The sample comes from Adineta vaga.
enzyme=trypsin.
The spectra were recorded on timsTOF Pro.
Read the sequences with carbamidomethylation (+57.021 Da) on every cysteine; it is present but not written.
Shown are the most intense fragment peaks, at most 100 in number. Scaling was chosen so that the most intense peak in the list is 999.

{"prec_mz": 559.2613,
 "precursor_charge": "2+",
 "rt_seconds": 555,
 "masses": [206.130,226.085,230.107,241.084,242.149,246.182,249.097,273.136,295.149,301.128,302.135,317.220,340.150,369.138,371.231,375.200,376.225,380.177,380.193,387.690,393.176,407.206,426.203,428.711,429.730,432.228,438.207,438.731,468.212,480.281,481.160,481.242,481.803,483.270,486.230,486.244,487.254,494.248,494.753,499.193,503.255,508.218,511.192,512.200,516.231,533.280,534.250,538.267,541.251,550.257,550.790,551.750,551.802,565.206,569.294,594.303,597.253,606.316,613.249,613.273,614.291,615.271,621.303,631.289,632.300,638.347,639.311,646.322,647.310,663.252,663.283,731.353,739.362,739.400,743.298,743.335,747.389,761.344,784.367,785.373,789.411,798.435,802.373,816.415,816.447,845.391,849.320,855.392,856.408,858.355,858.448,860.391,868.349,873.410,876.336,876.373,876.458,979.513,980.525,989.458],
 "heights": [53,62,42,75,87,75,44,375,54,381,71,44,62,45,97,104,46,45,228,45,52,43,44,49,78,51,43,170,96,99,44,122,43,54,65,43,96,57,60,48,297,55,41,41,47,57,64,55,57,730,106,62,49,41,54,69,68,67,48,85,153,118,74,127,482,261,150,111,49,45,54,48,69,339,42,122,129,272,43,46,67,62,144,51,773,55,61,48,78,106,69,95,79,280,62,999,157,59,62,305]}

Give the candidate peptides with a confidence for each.
QLDEEQEAR [near certain]

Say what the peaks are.
b(2) = 242.15, b(3)-NH3 = 340.15, y(3) = 375.20, b(4)-H2O = 468.21, y(4)-NH3 = 486.23, y(4) = 503.26, parent-H2O^2 = 550.26, b(5)-H2O = 597.25, y(5)-H2O = 614.29, b(5) = 615.27, y(5) = 632.30, b(6) = 743.34, y(6) = 761.34, y(7)-H2O = 858.36, y(7) = 876.37, y(8) = 989.46